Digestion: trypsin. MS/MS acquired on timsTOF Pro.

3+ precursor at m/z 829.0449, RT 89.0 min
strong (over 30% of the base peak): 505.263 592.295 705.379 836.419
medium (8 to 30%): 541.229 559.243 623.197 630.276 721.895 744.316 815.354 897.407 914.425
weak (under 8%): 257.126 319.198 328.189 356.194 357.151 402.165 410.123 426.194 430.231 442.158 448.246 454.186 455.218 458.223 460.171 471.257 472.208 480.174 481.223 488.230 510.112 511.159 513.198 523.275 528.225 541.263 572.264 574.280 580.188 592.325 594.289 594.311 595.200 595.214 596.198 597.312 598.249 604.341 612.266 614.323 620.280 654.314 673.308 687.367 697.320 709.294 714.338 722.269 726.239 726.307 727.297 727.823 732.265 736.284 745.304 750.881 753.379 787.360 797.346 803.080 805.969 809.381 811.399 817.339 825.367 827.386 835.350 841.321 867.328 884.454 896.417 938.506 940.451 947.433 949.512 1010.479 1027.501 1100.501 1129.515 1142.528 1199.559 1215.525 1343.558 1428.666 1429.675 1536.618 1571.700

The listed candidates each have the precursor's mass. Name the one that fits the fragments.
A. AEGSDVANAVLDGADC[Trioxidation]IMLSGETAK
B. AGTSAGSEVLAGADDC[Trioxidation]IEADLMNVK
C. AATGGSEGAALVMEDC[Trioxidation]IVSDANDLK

A. Matches among the b and y ions: 20 for A, 1 for B and 0 for C.

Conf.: 0.90
Peak assignments: 592.295 [y6]; 836.419 [y8]; 705.379 [y7]; 505.263 [y5]; 914.425 [b10]; 815.354 [b9]; 541.229 [b6-18]; 744.316 [b8]; 897.407 [b10-17]; 559.243 [b6]; 630.276 [b7]; 448.246 [y4]; 574.280 [y6-18]; 319.198 [y3]; 460.171 [b5]; 727.297 [b8-17]; 1027.501 [b11]; 1010.479 [b11-17]; 1100.501 [y10]; 949.512 [y9]; 328.189 [internal VLD]; 1142.528 [b12]; 1536.618 [b16]; 726.307 [b8-18]; 1571.700 [y15]; 612.266 [b7-18]; 687.367 [y7-18]; 797.346 [b9-18]; 1215.525 [y11]; 488.230 [y5-17]; 896.417 [b10-18]; 787.360 [a9]; 430.231 [y4-18]; 257.126 [internal ANA]; 442.158 [b5-18]; 356.194 [internal VANA]; 1199.559 [b13]